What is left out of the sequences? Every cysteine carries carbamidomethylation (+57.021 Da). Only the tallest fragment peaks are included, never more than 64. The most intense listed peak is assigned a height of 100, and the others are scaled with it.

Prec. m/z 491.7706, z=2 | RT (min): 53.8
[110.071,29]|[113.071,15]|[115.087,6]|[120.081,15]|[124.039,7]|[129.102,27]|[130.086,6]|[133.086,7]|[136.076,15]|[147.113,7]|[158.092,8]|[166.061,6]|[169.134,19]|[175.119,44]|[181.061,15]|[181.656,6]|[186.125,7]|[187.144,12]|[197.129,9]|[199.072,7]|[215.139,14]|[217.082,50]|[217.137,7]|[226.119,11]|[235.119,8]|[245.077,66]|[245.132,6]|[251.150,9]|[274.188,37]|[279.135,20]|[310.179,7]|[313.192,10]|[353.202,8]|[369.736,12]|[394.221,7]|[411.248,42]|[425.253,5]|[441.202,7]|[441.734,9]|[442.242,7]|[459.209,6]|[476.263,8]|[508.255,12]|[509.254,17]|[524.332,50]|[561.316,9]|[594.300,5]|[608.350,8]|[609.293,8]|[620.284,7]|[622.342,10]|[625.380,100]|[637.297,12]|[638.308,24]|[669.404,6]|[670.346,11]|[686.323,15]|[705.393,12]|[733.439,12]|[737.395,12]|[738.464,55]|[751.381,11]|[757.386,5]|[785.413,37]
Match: DELTLHVR (99%)
Modified residues: none
Calculated monoisotopic mass: 981.5243 Da
Mass error: +2.3 ppm
Backbone bonds with an ion: 6 of 7
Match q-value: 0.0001
Protein: NADH-quinone oxidoreductase subunit C (nuoC, P9WJH3)
Protein's organism: Mycobacterium tuberculosis
Annotation: 110.071 is imm(H), 158.092 is y1-NH3, 175.119 is y1, 187.144 is internal LT-CO, 197.129 is internal LT-H2O, 215.139 is internal LT, 217.082 is a2, 245.077 is b2, 251.150 is internal LH, 274.188 is y2, 313.192 is y5 2+, 369.736 is y6 2+, 394.221 is y3-NH3, 411.248 is y3, 425.253 is y7-H2O 2+, 441.202 is b4-H2O, 459.209 is b4, 524.332 is y4, 608.350 is y5-NH3, 625.380 is y5, 738.464 is y6

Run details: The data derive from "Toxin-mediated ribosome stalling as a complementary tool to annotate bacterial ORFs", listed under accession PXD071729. The origin of the sample is Mycobacterium tuberculosis H37Rv. Digestion was done with trypsin. Which instrument? Orbitrap Eclipse.